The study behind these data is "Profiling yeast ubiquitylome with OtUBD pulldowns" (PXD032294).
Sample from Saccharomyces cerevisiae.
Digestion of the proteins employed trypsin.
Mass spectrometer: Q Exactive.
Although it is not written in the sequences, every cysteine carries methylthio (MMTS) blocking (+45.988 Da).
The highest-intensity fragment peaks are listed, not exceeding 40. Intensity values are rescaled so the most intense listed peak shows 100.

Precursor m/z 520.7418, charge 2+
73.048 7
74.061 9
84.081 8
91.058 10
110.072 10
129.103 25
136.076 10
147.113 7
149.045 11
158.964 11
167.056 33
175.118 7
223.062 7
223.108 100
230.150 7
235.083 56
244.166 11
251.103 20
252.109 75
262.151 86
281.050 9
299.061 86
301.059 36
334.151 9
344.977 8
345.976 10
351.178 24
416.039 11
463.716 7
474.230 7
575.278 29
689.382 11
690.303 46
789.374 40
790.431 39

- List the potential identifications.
  NHVDTPDSR
Assignment confidence: 0.99

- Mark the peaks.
  74.06,imm T
110.07,imm H
175.12,y1
235.08,b2-NH3
252.11,b2
262.15,y2
334.15,b3-NH3
351.18,b3
463.72,y8²⁺
474.23,y4
575.28,y5
690.30,y6
789.37,y7

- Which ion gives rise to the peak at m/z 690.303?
  The ion observed at m/z 690.303 is y6. It represents the last 6 residues (DTPDSR), charge 1+.

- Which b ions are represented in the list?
  b2 and b3.

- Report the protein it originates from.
  Uncharacterized membrane protein YNL320W (YNL320W, P42840), residues 42 to 50.

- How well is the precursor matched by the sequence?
  Against the calculated m/z of 520.7414, the error is +0.7 ppm.